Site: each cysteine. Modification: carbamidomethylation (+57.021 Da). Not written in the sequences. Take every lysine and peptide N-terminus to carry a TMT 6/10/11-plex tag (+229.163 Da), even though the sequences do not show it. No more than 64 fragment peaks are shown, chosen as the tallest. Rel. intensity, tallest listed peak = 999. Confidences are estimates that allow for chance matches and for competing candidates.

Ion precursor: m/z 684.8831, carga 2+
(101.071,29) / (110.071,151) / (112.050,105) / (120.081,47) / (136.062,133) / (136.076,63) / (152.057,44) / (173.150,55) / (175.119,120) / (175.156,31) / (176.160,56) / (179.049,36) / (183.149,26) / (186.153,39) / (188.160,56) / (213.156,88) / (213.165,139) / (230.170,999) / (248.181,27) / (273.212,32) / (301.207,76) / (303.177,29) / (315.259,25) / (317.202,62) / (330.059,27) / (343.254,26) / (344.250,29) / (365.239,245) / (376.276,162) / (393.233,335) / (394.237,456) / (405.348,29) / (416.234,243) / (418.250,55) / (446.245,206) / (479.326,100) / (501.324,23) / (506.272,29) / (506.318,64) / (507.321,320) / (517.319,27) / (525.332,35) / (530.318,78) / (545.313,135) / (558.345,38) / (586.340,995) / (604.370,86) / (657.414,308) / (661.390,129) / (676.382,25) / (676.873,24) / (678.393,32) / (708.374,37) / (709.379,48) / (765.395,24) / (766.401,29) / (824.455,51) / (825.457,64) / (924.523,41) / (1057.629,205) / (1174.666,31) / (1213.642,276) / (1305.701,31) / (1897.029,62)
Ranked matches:
1. SEVYGPMK (0.99)
PTMs: only the fixed ones
Elemental formula: C56[13C]8H103N11[15N]2O17S
Share of listed intensity explained: 31%
Bonds covered: 7 of 7
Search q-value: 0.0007
Protein match: Aminopeptidase N (ANPEP, P15144)
Species: Homo sapiens
Observed mass: 1367.752 Da
Order not fixed by the main ion series: none
Ion assignments: 136.08 (Imm-Y); 230.17 (whole tag); 317.20 (b1); 376.28 (y1); 418.25 (a2); 446.25 (b2); 507.32 (y2); 517.32 (a3); 545.31 (b3); 604.37 (y3); 661.39 (y4); 708.37 (b4); 765.40 (b5); 824.46 (y5)

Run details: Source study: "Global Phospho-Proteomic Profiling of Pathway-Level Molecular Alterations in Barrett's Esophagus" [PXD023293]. Sample origin: Homo sapiens. Sample conditions: material: esophageal biopsy; multiplexed: Barrett's esophagus, paired adjacent normal and non-Barrett's control biopsies. Digestion protease: trypsin. The instrument used was Q Exactive HF-X. Fragment m/z values are singly charged equivalents where a charge could be assigned, and as recorded otherwise.